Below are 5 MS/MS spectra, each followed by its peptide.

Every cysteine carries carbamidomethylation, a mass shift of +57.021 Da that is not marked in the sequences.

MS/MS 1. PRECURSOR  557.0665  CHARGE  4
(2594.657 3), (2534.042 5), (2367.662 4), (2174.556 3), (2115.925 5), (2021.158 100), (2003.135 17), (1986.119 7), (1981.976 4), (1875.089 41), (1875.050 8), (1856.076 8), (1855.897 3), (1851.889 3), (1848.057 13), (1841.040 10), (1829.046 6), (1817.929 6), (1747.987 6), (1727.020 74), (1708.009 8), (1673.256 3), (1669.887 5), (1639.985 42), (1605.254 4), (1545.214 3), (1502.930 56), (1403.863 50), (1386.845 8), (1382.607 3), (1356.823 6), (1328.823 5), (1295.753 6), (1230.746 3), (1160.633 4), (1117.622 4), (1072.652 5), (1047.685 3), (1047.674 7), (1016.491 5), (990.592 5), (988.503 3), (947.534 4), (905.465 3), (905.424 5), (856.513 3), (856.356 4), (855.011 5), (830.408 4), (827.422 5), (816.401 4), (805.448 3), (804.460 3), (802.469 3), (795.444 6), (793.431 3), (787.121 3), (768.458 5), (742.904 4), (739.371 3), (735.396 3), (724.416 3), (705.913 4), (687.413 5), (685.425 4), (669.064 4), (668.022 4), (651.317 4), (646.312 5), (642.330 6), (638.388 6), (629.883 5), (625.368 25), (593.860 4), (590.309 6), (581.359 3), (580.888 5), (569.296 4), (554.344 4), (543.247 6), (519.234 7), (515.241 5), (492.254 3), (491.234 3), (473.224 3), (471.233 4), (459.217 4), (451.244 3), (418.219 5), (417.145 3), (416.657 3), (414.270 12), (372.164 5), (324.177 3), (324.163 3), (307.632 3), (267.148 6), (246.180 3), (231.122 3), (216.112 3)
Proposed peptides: {"GFFFSHVGWLLVRKHPAVK": "confident, 99%"}
Share of listed intensity explained: 52% | Bonds covered: 10 of 18
Peaks accounted for: 2021.158 -> y17 | 1727.020 -> y15 | 1502.930 -> y13 | 1403.863 -> y12 | 1639.985 -> y14 | 625.368 -> y16^3+ | 2003.135 -> y17-18 | 414.270 -> y4 | 1386.845 -> y12-17 | 1856.076 -> y16-18 | 519.234 -> internal FFSH | 1047.674 -> y9 | 580.888 -> y10^2+ | 855.011 -> y15-18^2+ | 372.164 -> internal FSH | 471.233 -> internal FSHV | 246.180 -> y2 | 324.163 -> internal SHV

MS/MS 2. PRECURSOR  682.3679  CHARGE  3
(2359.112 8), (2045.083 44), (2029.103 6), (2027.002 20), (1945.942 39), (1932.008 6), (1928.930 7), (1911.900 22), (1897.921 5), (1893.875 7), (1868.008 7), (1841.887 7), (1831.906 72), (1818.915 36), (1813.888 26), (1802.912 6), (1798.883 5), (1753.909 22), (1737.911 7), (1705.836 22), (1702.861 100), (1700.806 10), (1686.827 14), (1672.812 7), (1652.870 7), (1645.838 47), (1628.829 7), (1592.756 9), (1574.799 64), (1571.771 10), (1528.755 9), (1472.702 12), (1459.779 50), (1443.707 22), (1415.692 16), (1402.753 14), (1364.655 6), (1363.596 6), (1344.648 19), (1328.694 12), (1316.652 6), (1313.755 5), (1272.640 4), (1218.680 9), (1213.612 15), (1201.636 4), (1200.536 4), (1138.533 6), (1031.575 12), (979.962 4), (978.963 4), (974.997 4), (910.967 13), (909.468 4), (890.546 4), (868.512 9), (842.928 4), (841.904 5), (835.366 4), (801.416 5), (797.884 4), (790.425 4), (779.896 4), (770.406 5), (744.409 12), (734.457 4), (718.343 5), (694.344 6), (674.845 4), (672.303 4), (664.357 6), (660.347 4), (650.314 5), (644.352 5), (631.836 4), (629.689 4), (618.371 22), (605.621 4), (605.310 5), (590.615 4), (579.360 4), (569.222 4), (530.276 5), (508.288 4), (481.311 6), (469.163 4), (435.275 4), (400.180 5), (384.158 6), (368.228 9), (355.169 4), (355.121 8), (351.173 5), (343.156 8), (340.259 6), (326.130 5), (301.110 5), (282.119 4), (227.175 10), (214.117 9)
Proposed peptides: {"LILIGHSVGTYM(+15.99)TLHVM(+15.99)K": "probable, 90%"}
Share of listed intensity explained: 16% | Bonds covered: 9 of 17
Peaks accounted for: 2045.083 -> precursor | 1818.915 -> y16 | 1705.836 -> y15 | 744.409 -> y6 | 227.175 -> b2 | 1528.755 -> y14-64 | 1592.756 -> y14 | 1652.870 -> b15 | 1868.008 -> y17-64 | 1932.008 -> y17 | 340.259 -> b3 | 1138.533 -> y9-17 | 530.276 -> y4 | 734.457 -> b7 | 890.546 -> b9 | 579.360 -> y5-64

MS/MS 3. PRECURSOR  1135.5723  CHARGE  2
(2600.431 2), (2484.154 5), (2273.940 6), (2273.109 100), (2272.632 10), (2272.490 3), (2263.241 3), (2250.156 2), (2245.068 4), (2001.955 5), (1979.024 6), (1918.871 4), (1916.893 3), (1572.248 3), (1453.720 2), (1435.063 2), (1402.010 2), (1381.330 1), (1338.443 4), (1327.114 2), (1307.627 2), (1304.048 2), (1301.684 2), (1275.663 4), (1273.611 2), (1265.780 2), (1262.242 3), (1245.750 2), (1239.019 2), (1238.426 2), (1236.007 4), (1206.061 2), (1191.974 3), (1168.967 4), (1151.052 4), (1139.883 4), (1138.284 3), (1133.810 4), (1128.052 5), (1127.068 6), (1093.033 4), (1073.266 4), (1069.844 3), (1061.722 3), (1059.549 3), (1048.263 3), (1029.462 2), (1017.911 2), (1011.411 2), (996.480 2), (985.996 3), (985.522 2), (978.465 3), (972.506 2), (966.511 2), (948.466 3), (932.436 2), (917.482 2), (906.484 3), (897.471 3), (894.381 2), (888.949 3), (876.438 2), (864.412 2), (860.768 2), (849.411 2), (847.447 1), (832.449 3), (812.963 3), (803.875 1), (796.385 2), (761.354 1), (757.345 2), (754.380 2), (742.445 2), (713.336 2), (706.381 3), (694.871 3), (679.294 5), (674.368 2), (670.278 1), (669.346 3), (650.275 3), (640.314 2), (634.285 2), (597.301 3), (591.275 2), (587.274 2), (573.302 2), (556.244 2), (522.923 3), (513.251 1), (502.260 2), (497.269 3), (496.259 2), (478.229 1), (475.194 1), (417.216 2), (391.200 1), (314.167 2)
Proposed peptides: {"YQVSSNGIQSTPLNLATYWK": "probable, 90%"}
Share of listed intensity explained: 9% | Bonds covered: 7 of 19
Peaks accounted for: 1127.068 -> precursor-17^2+ | 1979.024 -> y18 | 679.294 -> b6 | 1275.663 -> y11-18 | 597.301 -> y4 | 849.411 -> b8 | 496.259 -> y3 | 391.200 -> b3 | 478.229 -> b4

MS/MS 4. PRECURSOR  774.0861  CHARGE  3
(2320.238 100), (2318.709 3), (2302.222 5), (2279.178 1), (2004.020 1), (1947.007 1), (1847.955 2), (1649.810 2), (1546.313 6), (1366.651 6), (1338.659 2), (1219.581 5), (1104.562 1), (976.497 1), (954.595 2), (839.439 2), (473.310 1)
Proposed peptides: {"TRTFYGLHQDFPSVVVVGLGK": "probable, 90%"}
Share of listed intensity explained: 89% | Bonds covered: 9 of 20
Peaks accounted for: 2320.238 -> precursor | 1366.651 -> b11 | 1219.581 -> b10 | 1847.955 -> b16 | 1338.659 -> a11 | 954.595 -> y10 | 1649.810 -> b14 | 839.439 -> b7 | 976.497 -> b8 | 1104.562 -> b9 | 473.310 -> y5 | 2004.020 -> b18 | 1947.007 -> b17

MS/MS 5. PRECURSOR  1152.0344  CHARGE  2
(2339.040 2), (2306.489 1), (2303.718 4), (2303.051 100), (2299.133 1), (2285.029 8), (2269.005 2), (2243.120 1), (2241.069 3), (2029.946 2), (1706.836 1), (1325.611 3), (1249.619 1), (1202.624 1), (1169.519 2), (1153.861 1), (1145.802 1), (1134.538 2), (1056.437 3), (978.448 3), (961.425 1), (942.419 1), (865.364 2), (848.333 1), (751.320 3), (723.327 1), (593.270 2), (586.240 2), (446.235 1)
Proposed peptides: {"CLGSWFNLGVLDSNFM(+15.99)ANNK": "probable, 90%"}
Share of listed intensity explained: 81% | Bonds covered: 8 of 19
Peaks accounted for: 2303.051 -> precursor | 1325.611 -> y12 | 978.448 -> b8 | 1056.437 -> y9 | 751.320 -> b6 | 2029.946 -> y18 | 865.364 -> b7 | 1169.519 -> y10 | 1134.538 -> b10 | 593.270 -> y5 | 586.240 -> b5-18 | 723.327 -> a6 | 961.425 -> b8-17 | 848.333 -> b7-17 | 446.235 -> y4

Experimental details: In terms of species, the sample is from Mus musculus. The sample was digested using trypsin. Data acquired on timsTOF Pro. Fragment m/z values are singly charged equivalents where a charge could be assigned, and as recorded otherwise.